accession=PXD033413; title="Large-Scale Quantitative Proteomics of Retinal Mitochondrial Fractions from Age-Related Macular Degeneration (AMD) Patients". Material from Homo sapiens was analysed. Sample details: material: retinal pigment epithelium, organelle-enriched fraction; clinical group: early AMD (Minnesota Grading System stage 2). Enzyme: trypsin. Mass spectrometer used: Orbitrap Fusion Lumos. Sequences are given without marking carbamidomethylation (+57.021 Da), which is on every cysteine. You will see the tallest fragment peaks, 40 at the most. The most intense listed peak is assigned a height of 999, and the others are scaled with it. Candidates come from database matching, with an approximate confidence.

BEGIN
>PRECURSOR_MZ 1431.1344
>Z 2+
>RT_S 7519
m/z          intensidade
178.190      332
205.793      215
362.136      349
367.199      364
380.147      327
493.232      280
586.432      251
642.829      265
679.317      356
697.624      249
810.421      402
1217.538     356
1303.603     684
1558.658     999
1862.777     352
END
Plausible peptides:
#1 DYTIWLAHSTDPEDYEDGCILGYK: fairly confident
Modifications: only the fixed ones
Formula: C128H181N29O44S
Monoisotopic mass: 2860.2538 Da
Precursor mass error: +0.2 ppm
Share of listed intensity explained: 48%
Cleavages seen: 6 of 23
From protein: Sortilin (SORT1, Q99523)
Taxon: Homo sapiens
Order taken from the database: D1-T3, L6-D11, P12-D17, G18-L21, G22-K24
Explained peaks: b3-H2O+ = 362.14, y3+ = 367.20, b3+ = 380.15, b4+ = 493.23, b5+ = 679.32, y7+ = 810.42, b11+ = 1303.60